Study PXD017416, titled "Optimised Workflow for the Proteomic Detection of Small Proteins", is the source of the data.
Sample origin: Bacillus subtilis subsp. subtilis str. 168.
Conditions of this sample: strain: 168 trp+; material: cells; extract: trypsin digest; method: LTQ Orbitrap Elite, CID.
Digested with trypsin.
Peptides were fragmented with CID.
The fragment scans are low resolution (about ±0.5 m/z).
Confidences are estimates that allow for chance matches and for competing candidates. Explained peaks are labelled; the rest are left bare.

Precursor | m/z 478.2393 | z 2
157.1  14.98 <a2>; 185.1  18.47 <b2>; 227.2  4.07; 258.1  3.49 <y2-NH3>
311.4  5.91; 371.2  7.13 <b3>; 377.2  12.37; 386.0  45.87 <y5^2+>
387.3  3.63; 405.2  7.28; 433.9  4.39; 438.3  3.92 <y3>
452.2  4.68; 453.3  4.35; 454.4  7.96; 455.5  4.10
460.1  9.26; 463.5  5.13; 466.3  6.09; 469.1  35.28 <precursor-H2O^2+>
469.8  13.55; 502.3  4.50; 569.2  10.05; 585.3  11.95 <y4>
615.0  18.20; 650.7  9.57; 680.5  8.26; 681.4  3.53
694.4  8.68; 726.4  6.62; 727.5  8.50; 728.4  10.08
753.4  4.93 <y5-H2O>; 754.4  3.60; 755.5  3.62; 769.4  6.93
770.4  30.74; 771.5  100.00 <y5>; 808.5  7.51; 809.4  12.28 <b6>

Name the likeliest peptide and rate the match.
ALWM[Oxidation]YQK (confident)

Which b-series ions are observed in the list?
b2, b3 and b6.

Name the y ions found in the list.
y3, y4 and y5.

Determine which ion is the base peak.
Ion: y5. m/z: 771.5. Corresponds to the last 5 residues (WMYQK), charge 1+.